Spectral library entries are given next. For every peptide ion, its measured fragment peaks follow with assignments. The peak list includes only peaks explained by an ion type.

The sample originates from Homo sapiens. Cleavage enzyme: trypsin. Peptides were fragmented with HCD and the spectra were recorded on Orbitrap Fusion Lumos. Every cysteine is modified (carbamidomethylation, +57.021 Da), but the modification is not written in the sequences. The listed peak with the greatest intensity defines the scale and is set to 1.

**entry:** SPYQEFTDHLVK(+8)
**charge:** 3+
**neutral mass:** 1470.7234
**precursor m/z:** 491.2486
|m/z|intensità|assegnazione|
|---|---|---|
|110.071|0.17|imm H|
|120.080|0.47|imm F|
|136.075|1.00|imm Y|
|137.116|0.25|y1-H2O|
|155.127|0.38|y1|
|157.097|0.54|a2|
|185.092|0.32|b2|
|251.150|0.14|int(HL)|
|254.196|0.23|y2|
|292.130|0.30|int(YQ)|
|462.239|0.66|y11 3+|
|504.340|0.24|y4|
|553.791|0.21|y9-H2O 2+|
|554.286|0.48|y9-NH3 2+|
|605.260|0.16|b5|
|619.368|0.27|y5|
|644.329|0.25|y10 2+|
|720.415|0.43|y6|
|867.484|0.36|y7|
|996.531|0.48|y8|
$$$$
How sure: 0.99

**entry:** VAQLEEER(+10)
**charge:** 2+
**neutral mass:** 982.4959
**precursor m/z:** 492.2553
|m/z|intensità|assegnazione|
|---|---|---|
|143.117|0.36|a2|
|171.112|0.27|b2|
|185.126|0.34|y1|
|200.102|0.14|int(AQ)|
|299.170|0.22|b3|
|314.169|0.25|y2|
|398.196|0.48|y6-H2O 2+|
|443.211|0.24|y3|
|572.254|0.57|y4|
|685.345|1.00|y5|
|795.384|0.14|y6-H2O|
|796.375|0.32|y6-NH3|
|813.397|0.67|y6|
|884.435|0.58|y7|
$$$$
How sure: 0.99

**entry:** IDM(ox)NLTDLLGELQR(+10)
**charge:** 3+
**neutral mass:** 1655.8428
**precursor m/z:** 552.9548
|m/z|intensità|assegnazione|
|---|---|---|
|185.127|0.07|y1|
|313.186|0.05|y2|
|426.270|0.14|y3|
|490.197|0.07|b4|
|555.313|0.09|y4|
|594.318|0.03|y5-H2O|
|603.281|0.13|b5|
|612.334|1.00|y5|
|725.418|0.32|y6|
|755.354|0.04|b7-CH4SO|
|802.326|0.09|b7-NH3|
|819.355|0.23|b7|
|915.416|0.05|b8-NH3|
|916.416|0.05|b8-NH3 13C|
|932.440|0.08|b8|
|953.535|0.06|y8|
$$$$
How sure: 0.99